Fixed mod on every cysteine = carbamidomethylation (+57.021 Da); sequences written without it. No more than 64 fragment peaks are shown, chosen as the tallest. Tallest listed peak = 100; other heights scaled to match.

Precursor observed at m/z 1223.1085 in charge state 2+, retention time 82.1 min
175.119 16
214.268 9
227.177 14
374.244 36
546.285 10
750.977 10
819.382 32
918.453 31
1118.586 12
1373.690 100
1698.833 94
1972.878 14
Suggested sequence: LIFVCNPNNPTGTVVSADELER
Certainty: 90%
Molecular formula: C105H169N29O36S
Calculated mass: 2444.2006 Da
Intensity explained: 95%
Bond coverage: 10 of 21
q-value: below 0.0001
Residues the ladder does not order: C5-N6, P7-N9, P10-G12, T13-V14, S16-D18, E19-E21
What each peak is: 1373.690 is y13, 1698.833 is y16, 374.244 is b3, 819.382 is y7, 918.453 is y8, 175.119 is y1, 1972.878 is y18, 227.177 is b2, 1118.586 is y10, 546.285 is y4

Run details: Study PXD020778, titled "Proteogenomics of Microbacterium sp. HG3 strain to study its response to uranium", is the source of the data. Species sampled: Microbacterium sp. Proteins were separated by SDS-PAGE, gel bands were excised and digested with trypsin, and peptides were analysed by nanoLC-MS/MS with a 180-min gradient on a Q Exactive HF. Conditions of this sample: strain: HG3. Enzymatic digestion was performed using trypsin. Mass spectrometer used: Q Exactive HF.